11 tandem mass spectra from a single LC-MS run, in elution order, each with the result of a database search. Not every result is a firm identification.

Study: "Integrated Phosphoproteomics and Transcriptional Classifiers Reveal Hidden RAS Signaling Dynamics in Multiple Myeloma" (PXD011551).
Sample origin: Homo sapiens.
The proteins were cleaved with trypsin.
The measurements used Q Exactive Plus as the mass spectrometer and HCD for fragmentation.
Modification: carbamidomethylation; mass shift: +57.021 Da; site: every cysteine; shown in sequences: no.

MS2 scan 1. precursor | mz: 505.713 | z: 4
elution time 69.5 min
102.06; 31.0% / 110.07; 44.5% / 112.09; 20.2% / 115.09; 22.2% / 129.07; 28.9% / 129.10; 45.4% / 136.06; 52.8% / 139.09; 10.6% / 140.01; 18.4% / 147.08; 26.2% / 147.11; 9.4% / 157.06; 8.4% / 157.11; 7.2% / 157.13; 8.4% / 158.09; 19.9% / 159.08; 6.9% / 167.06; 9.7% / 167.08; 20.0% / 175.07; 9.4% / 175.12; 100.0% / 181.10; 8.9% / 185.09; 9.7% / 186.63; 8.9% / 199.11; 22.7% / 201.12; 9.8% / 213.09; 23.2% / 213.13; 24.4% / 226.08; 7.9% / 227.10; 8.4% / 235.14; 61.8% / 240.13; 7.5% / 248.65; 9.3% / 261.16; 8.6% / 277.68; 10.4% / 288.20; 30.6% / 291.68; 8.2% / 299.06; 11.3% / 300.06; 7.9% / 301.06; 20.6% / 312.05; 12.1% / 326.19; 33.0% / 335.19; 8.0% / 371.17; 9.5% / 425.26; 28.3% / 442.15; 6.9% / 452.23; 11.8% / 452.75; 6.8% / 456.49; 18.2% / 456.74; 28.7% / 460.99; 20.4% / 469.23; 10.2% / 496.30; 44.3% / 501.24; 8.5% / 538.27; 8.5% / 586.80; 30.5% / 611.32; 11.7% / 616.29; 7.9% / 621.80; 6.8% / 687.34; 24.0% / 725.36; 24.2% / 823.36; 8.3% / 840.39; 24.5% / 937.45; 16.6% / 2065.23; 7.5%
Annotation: y1 +R at 175.12 | y2 +L at 288.20 | y3 +H at 425.26 | y3 2+ at 213.13 | y4 +A at 496.30 | y4 2+ at 248.65 | y5 +D at 611.32 | y6 +N at 725.36 | y7 +D at 840.39 | y8 +P at 937.45 | y8 2+ at 469.23 | b2 +SS at 175.07 | y1-H2O at 157.11 | y1-NH3 at 158.09 | y7-NH3 at 823.36 | b2-H2O at 157.06 | a2 at 147.08 | int. PDND at 442.15 | E immonium at 102.06 | H immonium at 110.07 | R-NH3 immonium at 112.09
Top candidate: SSSPCRT[+79.9663]PEPDNDAHLR via the M+1 peak (45%) / SSS[+79.9663]PCRTPEPDNDAHLR via the M+1 peak (40%) / anything else (15%)
Too few site-determining ions to place the modification firmly.

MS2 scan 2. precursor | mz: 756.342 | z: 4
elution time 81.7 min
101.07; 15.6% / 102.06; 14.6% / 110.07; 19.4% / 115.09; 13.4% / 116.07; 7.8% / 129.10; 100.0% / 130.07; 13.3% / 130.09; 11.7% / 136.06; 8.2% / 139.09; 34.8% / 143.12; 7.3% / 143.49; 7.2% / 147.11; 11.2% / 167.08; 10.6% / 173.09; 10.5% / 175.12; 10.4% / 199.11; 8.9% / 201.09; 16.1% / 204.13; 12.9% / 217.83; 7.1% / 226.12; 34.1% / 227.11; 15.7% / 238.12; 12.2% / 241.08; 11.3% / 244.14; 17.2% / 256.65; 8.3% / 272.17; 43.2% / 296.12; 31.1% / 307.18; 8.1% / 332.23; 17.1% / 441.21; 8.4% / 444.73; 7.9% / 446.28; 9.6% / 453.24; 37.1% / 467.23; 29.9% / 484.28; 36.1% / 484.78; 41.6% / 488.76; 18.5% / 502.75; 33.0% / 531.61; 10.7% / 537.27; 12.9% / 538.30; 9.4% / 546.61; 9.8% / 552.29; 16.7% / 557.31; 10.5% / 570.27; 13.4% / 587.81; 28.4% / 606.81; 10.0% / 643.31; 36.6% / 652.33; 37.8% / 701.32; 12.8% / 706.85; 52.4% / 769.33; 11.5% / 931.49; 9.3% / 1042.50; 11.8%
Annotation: y1 +K at 147.11 | y2 +G at 204.13 | y3 +K at 332.23 | y4 +N at 446.28 | y8 at 931.49 | y11 2+ +PEQ at 643.31 | b2 +SR at 244.14 | b6 2+ at 307.18 | b14 2+ at 701.32 | y1-H2O at 129.10 | y1-NH3 at 130.09 | y5-NH3 at 557.31 | y9-NH3 at 1042.50 | b2-NH3 at 227.11 | b10-H3PO4 2+ at 467.23 | b11-H3PO4 2+ at 502.75 | b12-H3PO4 2+ at 552.29 | b13-H3PO4 2+ at 587.81 | b14-H3PO4 2+ at 652.33 | Q immonium at 101.07 | E immonium at 102.06 | H immonium at 110.07
Top candidate: SRPKSGGS[+79.9663]GHAVAEPAS[+79.9663]PEQELDQNKGK via the M+1 peak (50%) / SRPKS[+79.9663]GGSGHAVAEPAS[+79.9663]PEQELDQNKGK via the M+1 peak (40%) / anything else (10%)
Too few site-determining ions to place the modification firmly.

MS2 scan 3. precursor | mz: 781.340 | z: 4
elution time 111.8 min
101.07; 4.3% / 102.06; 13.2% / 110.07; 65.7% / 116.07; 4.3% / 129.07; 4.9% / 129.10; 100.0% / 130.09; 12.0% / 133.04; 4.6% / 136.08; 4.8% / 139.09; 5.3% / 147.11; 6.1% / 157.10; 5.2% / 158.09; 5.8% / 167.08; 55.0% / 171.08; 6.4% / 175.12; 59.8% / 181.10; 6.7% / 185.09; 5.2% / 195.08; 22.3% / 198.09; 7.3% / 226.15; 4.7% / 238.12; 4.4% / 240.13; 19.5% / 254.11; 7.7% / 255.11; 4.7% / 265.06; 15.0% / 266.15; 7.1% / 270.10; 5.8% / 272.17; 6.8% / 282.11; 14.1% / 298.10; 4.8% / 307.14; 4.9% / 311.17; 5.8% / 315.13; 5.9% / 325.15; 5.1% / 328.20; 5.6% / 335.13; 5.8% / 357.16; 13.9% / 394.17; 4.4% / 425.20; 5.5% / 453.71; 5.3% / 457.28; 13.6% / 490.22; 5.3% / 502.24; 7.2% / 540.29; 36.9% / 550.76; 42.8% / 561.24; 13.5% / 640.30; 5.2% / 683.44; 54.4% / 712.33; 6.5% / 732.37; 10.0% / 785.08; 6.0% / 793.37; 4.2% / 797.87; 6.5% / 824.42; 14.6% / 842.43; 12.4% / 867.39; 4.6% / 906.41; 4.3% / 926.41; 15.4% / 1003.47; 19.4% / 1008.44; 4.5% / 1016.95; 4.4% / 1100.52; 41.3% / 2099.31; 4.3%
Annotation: y1 +R at 175.12 | y4 +HLD at 540.29 | y6 3+ +GD at 238.12 | y7 2+ +H at 425.20 | y8 +G at 906.41 | y9 +P at 1003.47 | y9 2+ at 502.24 | y10 +P at 1100.52 | y10 2+ at 550.76 | y1-NH3 at 158.09 | b2-NH3 at 240.13 | b6-H2O at 640.30 | b8-H2O at 824.42 | int. PS-CO at 157.10 | int. PS-H2O at 167.08 | int. PS at 185.09 | int. PS[+79.9663] at 265.06 | int. CH-CO at 270.10 | int. CH at 298.10 | int. QGE at 315.13 | int. PVC at 357.16 | int. PPGHGD at 561.24 | Q immonium at 101.07 | E immonium at 102.06 | H immonium at 110.07 | C(cam) immonium at 133.04
Top candidate: KQGEQSLAPS[+79.9663]PSAS[+79.9663]PVCHPPGHGDHLDR via the M+1 peak (65%) / KQGEQSLAPSPS[+79.9663]AS[+79.9663]PVCHPPGHGDHLDR via the M+1 peak (10%) / KQGEQS[+79.9663]LAPSPSAS[+79.9663]PVCHPPGHGDHLDR via the M+1 peak (5%) / anything else (20%)
Too few site-determining ions to place the modification firmly.

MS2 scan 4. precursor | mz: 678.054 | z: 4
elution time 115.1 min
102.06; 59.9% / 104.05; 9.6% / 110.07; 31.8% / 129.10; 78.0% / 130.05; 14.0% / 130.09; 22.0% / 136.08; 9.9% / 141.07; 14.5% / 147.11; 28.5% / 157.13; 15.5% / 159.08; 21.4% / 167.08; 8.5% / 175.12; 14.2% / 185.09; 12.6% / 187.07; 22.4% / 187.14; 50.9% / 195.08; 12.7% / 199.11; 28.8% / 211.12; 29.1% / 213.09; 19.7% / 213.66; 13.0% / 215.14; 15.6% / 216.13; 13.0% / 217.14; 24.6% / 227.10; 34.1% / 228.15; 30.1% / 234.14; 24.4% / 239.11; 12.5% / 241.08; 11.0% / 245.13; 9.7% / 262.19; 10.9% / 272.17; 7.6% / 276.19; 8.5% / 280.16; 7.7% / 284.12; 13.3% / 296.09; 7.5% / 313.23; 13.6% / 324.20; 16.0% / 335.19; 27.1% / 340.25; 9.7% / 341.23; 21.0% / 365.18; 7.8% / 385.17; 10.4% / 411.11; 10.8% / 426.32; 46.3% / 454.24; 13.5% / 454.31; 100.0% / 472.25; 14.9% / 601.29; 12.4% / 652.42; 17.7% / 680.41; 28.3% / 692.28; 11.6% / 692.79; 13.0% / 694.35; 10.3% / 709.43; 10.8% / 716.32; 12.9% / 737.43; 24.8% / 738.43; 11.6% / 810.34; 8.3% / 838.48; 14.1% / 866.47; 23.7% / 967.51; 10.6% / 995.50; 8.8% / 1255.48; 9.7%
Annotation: y1 +K at 147.11 | y2 +S at 234.14 | y3 +T at 335.19 | y4 +H at 472.25 | y5 +E at 601.29 | y6 +D at 716.32 | b2 +AR at 228.15 | b3 +L at 341.23 | b4 +L at 454.31 | b5 2+ +P at 276.19 | b6 +E at 680.41 | b7 +G at 737.43 | b8 +E at 866.47 | b9 +E at 995.50 | y1-H2O at 129.10 | y1-NH3 at 130.09 | y2-H2O at 216.13 | y4-H2O at 454.24 | b2-NH3 at 211.12 | b3-NH3 at 324.20 | a3 at 313.23 | a4 at 426.32 | a6 at 652.42 | a7 at 709.43 | a8 at 838.48 | a9 at 967.51 | int. PEG at 284.12 | E immonium at 102.06 | H immonium at 110.07
Top candidate: ARLLPEGEETLES[+79.9663]DDEKDEHTSK via the M+1 peak (55%) / ARLLPEGEET[+79.9663]LESDDEKDEHTSK via the M+1 peak (45%)
Too few site-determining ions to place the modification firmly.

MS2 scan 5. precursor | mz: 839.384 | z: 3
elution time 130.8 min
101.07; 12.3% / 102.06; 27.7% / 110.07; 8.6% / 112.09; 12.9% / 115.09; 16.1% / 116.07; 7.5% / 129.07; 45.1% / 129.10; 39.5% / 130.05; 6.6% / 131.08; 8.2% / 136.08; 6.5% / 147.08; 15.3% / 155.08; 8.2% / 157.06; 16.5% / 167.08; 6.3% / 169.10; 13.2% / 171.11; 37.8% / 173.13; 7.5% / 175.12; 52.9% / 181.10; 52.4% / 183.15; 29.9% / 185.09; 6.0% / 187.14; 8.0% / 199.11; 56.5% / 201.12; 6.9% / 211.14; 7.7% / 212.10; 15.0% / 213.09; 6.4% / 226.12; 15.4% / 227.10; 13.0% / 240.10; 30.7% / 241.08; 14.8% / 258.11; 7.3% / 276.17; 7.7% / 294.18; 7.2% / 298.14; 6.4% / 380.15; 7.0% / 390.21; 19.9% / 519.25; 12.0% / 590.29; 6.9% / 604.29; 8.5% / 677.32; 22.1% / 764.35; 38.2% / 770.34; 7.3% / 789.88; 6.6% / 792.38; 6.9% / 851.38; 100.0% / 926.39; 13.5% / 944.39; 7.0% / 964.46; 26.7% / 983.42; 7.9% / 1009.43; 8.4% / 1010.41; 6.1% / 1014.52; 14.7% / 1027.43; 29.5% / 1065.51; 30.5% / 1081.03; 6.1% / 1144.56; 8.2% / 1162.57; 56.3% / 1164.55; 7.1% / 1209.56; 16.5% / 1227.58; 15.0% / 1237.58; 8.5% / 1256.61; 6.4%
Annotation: y1 +R at 175.12 | y2 +T at 276.17 | y3 +N at 390.21 | y4 +E at 519.25 | y5 +A at 590.29 | y6 +S at 677.32 | y7 +S at 764.35 | y8 +S at 851.38 | y9 +I at 964.46 | y10 +T at 1065.51 | y11 +P at 1162.57 | b2 +EQ at 258.11 | y11-H2O at 1144.56 | b2-H2O at 240.10 | b2-NH3 at 241.08 | b7-H2O at 770.34 | b9-H2O at 944.39 | a1 at 102.06 | int. PT-CO at 171.11 | int. IS-CO at 173.13 | int. PT-H2O at 181.10 | int. PL-CO at 183.15 | int. PT at 199.11 | int. IS at 201.12 | int. PL at 211.14 | Q immonium at 101.07 | R-NH3 immonium at 112.09
Top candidate: EQGTESRSST[+79.9663]PLPTISSSAENTR via the M+1 peak (40%) / EQGTESRSS[+79.9663]TPLPTISSSAENTR via the M+1 peak (20%) / EQGT[+79.9663]ESRSSTPLPTISSSAENTR via the M+1 peak (15%) / EQGTES[+79.9663]RSSTPLPTISSSAENTR via the M+1 peak (15%)
Too few site-determining ions to place the modification firmly.

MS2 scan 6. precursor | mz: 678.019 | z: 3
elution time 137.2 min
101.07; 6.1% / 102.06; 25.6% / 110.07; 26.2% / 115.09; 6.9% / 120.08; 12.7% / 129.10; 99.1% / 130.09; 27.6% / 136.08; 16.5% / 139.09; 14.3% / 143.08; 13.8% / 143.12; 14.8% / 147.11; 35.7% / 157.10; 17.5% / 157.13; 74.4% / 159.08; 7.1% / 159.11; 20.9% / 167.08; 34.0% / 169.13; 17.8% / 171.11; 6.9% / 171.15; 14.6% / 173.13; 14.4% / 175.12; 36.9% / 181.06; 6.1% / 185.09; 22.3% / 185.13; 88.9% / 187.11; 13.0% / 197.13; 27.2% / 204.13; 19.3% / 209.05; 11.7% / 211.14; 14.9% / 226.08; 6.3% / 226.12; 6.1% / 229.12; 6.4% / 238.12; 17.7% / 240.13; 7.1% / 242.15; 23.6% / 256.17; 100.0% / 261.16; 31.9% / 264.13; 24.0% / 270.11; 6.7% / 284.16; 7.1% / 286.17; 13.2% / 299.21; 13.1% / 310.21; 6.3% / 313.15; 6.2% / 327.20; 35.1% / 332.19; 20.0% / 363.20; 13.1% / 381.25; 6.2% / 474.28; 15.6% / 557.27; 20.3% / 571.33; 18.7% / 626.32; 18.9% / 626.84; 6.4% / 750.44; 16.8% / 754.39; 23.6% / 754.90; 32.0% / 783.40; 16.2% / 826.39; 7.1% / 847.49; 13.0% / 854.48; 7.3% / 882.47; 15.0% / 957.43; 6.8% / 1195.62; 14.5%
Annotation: y1 +K at 147.11 | y2 +G at 204.13 | y3 +G at 261.16 | y4 +A at 332.19 | b2 +AL at 185.13 | b3 +A at 256.17 | b4 +A at 327.20 | y1-H2O at 129.10 | y1-NH3 at 130.09 | y2-NH3 at 187.11 | y8-H3PO4 at 626.32 | y9-H3PO4 2+ at 363.20 | y14-H3PO4 2+ at 626.84 | a2 at 157.13 | a4 at 299.21 | int. AAV at 242.15 | int. VPS at 284.16 | int. PSAG at 313.15 | Q immonium at 101.07
Top candidate: ALAAVPSAGSVQRVPS[+79.9663]GAAGGK via the M+1 peak (90%) / ALAAVPSAGS[+79.9663]VQRVPSGAAGGK via the M+1 peak (5%)
Too few site-determining ions to place the modification firmly.
Mods: phosphorylation on S16
Explained intensity: 48%

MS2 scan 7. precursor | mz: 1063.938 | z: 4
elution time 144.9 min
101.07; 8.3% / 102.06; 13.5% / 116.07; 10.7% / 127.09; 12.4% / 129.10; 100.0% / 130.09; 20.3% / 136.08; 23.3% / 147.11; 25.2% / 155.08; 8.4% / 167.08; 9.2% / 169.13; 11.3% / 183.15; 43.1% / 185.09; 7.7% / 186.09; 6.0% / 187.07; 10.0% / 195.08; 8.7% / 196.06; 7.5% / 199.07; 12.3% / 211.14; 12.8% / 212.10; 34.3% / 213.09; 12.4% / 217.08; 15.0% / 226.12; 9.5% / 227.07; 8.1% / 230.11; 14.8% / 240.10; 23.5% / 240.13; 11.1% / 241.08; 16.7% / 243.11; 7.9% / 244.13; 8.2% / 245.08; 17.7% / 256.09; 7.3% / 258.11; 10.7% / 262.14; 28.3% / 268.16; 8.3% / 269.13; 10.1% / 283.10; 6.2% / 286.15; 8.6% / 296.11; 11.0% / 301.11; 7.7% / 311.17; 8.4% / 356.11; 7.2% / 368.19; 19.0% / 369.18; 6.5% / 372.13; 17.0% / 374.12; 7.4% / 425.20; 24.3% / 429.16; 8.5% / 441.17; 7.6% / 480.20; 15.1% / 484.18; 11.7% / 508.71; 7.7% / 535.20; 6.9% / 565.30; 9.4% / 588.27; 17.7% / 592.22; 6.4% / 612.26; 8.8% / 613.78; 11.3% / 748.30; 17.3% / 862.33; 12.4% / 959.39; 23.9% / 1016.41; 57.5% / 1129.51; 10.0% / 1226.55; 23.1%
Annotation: y1 +K at 147.11 | y2 +D at 262.14 | y3 +Y at 425.20 | y4 +Y at 588.27 | y5 +C at 748.30 | y6 +N at 862.33 | y7 +P at 959.39 | y7 2+ at 480.20 | y8 +G at 1016.41 | y8 2+ at 508.71 | y9 +L at 1129.51 | y10 +P at 1226.55 | y10 2+ at 613.78 | b2 +QE at 258.11 | y1-H2O at 129.10 | y1-NH3 at 130.09 | y2-H2O at 244.13 | b2-H2O at 240.10 | b2-NH3 at 241.08 | b3-H2O at 368.19 | b3-NH3 at 369.18 | b3-NH3 2+ at 185.09 | b5-NH3 at 565.30 | a1 at 101.07 | a2 at 230.11 | int. GP-CO at 127.09 | int. GP at 155.08 | int. PL-CO at 183.15 | int. NA at 186.09 | int. GE at 187.07 | int. DT-H2O at 199.07 | int. PL at 211.14 | int. PN at 212.10 | int. DP at 213.09 | int. DT at 217.08 | int. ED-H2O at 227.07 | int. QN at 243.11 | int. ED at 245.08 | int. PLG at 268.16 | int. GPN at 269.13 | int. NGE-H2O at 283.10 | int. NGE at 301.11 | int. PVN at 311.17 | int. DEE-H2O at 356.11 | int. PNC at 372.13 | int. DEE at 374.12 | int. GPNC at 429.16 | int. PNCY at 535.20 | int. PVNGED at 612.26 | E immonium at 102.06 | Y immonium at 136.08
Top candidate: QEKPVNGEDKGDSGVDTQNS[+79.9663]EGNADEEDPLGPNCYYDK via the M+2 peak (30%) / QEKPVNGEDKGDS[+79.9663]GVDTQNSEGNADEEDPLGPNCYYDK via the M+2 peak (30%) / QEKPVNGEDKGDSGVDT[+79.9663]QNSEGNADEEDPLGPNCYYDK via the M+2 peak (15%) / QEKPVN[+0.9840]GEDKGDS[+79.9663]GVDTQNSEGNADEEDPLGPNCYYDK via the M+1 peak (5%) / anything else (20%)

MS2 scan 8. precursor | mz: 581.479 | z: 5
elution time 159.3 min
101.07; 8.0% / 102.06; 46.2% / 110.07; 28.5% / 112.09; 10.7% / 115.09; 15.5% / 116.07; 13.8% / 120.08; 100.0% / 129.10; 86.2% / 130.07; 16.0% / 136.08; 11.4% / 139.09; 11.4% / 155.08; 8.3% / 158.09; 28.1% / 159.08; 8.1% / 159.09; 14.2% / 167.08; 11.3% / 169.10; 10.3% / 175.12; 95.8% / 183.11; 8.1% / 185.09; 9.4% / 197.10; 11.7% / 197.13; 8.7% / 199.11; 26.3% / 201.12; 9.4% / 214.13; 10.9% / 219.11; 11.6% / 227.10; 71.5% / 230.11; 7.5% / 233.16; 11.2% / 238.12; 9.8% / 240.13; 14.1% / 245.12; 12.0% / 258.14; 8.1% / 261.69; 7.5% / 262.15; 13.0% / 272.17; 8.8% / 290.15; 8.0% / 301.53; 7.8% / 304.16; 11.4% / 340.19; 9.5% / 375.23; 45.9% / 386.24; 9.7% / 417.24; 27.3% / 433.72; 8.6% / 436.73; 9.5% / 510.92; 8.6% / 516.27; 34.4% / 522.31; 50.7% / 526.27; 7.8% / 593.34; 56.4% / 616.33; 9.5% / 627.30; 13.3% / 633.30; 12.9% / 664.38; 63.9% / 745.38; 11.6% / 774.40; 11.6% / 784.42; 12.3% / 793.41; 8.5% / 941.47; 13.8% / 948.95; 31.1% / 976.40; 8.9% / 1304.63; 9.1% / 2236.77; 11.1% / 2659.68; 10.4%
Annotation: y1 +R at 175.12 | y2 +S at 262.15 | y3 +L at 375.23 | y4 +F at 522.31 | y5 +A at 593.34 | y6 +A at 664.38 | y18 2+ at 941.47 | b2 +KE at 258.14 | b3 +K at 386.24 | y1-NH3 at 158.09 | y2-NH3 at 245.12 | y8-H2O 2+ at 436.73 | b2-H2O at 240.13 | int. GP at 155.08 | int. PS-H2O at 167.08 | int. LS-H2O at 183.11 | int. PS at 185.09 | int. PE-CO at 199.11 | int. LS at 201.12 | int. AF at 219.11 | int. PE at 227.10 | int. AAF at 290.15 | int. PEL at 340.19 | E immonium at 102.06 | H immonium at 110.07 | R-NH3 immonium at 112.09 | F immonium at 120.08
Top candidate: KEKPELS[+79.9663]EPSHLNGPSSDPEAAFLSR via the M+1 peak (40%) / KEKPELSEPSHLNGPS[+79.9663]SDPEAAFLSR via the M+1 peak (20%) / KEKPELSEPSHLNGPSS[+79.9663]DPEAAFLSR via the M+1 peak (20%) / anything else (20%)
Too few site-determining ions to place the modification firmly.

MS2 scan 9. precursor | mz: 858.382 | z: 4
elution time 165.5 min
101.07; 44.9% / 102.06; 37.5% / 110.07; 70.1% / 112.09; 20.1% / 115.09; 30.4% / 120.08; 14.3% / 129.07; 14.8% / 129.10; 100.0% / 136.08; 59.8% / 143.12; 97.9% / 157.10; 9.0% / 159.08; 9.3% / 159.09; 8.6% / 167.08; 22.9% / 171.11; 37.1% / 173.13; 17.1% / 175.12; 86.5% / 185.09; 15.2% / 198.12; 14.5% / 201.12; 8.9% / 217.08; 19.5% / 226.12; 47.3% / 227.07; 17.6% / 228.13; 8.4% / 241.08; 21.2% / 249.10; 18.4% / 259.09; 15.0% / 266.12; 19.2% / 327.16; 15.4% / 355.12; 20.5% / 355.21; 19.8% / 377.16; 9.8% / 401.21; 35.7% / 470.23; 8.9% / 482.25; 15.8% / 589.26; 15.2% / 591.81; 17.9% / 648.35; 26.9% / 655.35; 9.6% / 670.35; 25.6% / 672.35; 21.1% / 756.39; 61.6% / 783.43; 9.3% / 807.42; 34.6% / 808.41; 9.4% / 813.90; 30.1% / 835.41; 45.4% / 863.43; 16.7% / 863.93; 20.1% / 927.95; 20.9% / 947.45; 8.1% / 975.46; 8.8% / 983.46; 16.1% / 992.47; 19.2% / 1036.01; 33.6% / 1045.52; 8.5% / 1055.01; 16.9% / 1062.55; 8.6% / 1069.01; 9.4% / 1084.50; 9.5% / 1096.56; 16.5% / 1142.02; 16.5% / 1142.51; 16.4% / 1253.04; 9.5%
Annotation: y1 +R at 175.12 | y5 2+ at 355.21 | y9 2+ at 591.81 | y10 2+ +L at 648.35 | y12 2+ +SE at 756.39 | y13 2+ +D at 813.90 | y14 2+ +V at 863.43 | y15 2+ +E at 927.95 | y16 2+ +E at 992.47 | b2 +AV at 171.11 | y16-H2O 2+ at 983.46 | y18-H3PO4 2+ at 1084.50 | y19-H3PO4 2+ at 1142.02 | a2 at 143.12 | Q immonium at 101.07 | E immonium at 102.06 | H immonium at 110.07 | R-NH3 immonium at 112.09 | Y immonium at 136.08 | W immonium at 159.09
Top candidate: AVQQHQHGYDS[+79.9663]DEEVDSELGTWEHQLRR via the M+1 peak (80%) / AVQQHQHGY[+79.9663]DSDEEVDSELGTWEHQLRR via the M+1 peak (5%)
Too few site-determining ions to place the modification firmly.

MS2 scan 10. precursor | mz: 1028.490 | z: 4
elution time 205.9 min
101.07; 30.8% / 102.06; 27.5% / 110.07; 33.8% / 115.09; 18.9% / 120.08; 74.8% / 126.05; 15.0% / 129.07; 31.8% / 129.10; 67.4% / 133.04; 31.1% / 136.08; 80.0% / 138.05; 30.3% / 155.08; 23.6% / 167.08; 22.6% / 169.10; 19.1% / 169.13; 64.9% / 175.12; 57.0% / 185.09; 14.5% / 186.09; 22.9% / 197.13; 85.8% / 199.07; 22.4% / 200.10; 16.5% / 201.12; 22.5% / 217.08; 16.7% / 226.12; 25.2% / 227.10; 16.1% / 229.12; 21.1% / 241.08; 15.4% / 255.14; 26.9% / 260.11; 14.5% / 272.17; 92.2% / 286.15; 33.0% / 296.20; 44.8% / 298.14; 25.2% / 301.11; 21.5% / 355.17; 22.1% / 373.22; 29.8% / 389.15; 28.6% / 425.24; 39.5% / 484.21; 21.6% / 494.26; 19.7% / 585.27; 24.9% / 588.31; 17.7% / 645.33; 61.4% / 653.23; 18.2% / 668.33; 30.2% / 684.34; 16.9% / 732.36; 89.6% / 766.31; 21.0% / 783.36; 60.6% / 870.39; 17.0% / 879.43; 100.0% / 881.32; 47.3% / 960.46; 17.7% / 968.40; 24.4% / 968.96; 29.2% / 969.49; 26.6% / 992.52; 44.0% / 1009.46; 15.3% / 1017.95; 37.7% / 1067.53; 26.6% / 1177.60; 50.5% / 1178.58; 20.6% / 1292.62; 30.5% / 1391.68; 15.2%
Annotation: y1 +R at 175.12 | y2 +P at 272.17 | y3 +T at 373.22 | y5 +SQ at 588.31 | y6 +G at 645.33 | y7 +S at 732.36 | y8 +F at 879.43 | y9 +L at 992.52 | y11 +GQ at 1177.60 | y12 +D at 1292.62 | y13 +V at 1391.68 | b2 +RE at 286.15 | b5 +S[+79.9663]EA at 653.23 | b6 +L at 766.31 | b19 2+ at 1017.95 | y2-NH3 at 255.14 | b3-H3PO4 at 355.17 | b4-H3PO4 at 484.21 | b6-H3PO4 at 668.33 | b7-H3PO4 at 783.36 | b8-H3PO4 at 870.39 | int. SP-H2O at 167.08 | int. VP-CO at 169.13 | int. SP at 185.09 | int. GQ at 186.09 | int. VP at 197.13 | int. LD-CO at 201.12 | int. LD at 229.12 | int. CV at 260.11 | int. VPV at 296.20 | int. DGQ at 301.11 | int. VEC at 389.15 | int. PVVE at 425.24 | int. PVVEC at 585.27 | int. PVVECV at 684.34 | Q immonium at 101.07 | E immonium at 102.06 | F immonium at 120.08 | C(cam) immonium at 133.04
Top candidate: RES[+79.9663]EALDSPNSKGEGQGLVPVVECVVDGQLFSGSQTPR via the M+2 peak (95%)
Mods: phosphorylation on S3
Explained intensity: 68%

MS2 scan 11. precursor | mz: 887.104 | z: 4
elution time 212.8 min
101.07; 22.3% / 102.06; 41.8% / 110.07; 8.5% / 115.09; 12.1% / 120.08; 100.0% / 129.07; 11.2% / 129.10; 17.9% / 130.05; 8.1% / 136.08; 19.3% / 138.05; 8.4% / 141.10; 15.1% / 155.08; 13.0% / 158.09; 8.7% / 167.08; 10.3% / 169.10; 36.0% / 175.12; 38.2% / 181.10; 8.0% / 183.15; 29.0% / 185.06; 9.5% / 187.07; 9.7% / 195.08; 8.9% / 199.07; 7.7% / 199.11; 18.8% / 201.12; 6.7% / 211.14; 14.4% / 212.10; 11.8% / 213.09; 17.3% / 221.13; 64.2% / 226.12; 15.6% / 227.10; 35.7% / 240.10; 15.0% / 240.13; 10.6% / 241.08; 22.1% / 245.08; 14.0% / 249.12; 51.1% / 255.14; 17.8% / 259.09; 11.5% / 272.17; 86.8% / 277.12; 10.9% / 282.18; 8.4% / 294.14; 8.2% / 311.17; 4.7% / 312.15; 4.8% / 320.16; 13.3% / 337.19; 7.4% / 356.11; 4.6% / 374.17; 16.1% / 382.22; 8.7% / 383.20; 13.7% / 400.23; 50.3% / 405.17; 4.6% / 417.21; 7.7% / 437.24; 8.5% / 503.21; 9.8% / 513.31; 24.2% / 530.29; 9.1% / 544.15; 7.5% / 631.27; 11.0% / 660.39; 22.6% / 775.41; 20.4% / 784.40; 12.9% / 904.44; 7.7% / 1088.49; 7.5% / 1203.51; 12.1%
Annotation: y1 +R at 175.12 | y2 +P at 272.17 | y3 +Q at 400.23 | y4 +I at 513.31 | y5 +F at 660.39 | y6 +D at 775.41 | y7 +E at 904.44 | b2 +TF at 249.12 | b3 +A at 320.16 | b4 +P at 417.21 | b5 +L at 530.29 | y1-NH3 at 158.09 | y2-NH3 at 255.14 | y3-H2O at 382.22 | y9-H3PO4 at 1088.49 | a2 at 221.13 | int. AP-CO at 141.10 | int. AP at 169.10 | int. PL-CO at 183.15 | int. GE at 187.07 | int. PE-CO at 199.11 | int. PL at 211.14 | int. QP at 226.12 | int. PE at 227.10 | int. EE-H2O at 241.08 | int. ED at 245.08 | int. EE at 259.09 | int. EF at 277.12 | int. APL at 282.18 | int. PEF at 374.17 | int. FEQ at 405.17 | int. PLPE at 437.24 | int. PEFE at 503.21 | int. PEFEQ at 631.27 | Q immonium at 101.07 | E immonium at 102.06 | F immonium at 120.08
Top candidate: TFAPLPEFEQEEDDGEVT[+79.9663]EDS[+79.9663]DEDFIQPR via the M+1 peak (90%)
Mods: phosphorylation on T18 and phosphorylation on S21
Explained intensity: 76%